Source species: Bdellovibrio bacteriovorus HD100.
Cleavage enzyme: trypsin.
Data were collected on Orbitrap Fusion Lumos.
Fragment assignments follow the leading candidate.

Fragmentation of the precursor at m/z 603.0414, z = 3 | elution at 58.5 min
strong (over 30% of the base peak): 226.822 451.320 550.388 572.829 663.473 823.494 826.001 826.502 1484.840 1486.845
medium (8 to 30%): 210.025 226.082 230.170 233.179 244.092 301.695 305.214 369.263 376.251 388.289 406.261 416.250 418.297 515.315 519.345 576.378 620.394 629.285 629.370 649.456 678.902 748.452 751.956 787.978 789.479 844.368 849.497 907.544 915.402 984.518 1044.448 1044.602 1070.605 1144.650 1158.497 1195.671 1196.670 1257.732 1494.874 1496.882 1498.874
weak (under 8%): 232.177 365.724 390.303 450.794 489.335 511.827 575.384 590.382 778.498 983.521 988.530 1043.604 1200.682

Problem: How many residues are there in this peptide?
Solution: A total of 7 residues.

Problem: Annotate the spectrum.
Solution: 451.320 is y1 | 550.388 is y2 | 572.829 is b4^2 | 663.473 is y3 | 629.370 is b5^2 | 305.214 is cleaved tag | 1070.605 is y6 | 678.902 is b6^2 | 1144.650 is b4 | 1257.732 is b5 | 369.263 is b1^2 | 907.544 is y5 | 515.315 is b3^2 | 778.498 is y4 | 450.794 is b2^2

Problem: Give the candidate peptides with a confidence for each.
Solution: (tmtpro)-K(tmtpro)YEDLVK(tmtpro) (prob. 0.99)

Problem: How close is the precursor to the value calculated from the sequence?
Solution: Referenced to the computed m/z of 603.0430, the error is -2.7 ppm.

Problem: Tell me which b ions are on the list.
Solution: b1, b2, b3, b4, b5 and b6.

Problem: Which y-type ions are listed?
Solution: y1, y2, y3, y4, y5 and y6.

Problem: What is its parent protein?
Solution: Flagellar M-ring protein (fliF, Q6MHY0), residues 393 to 399.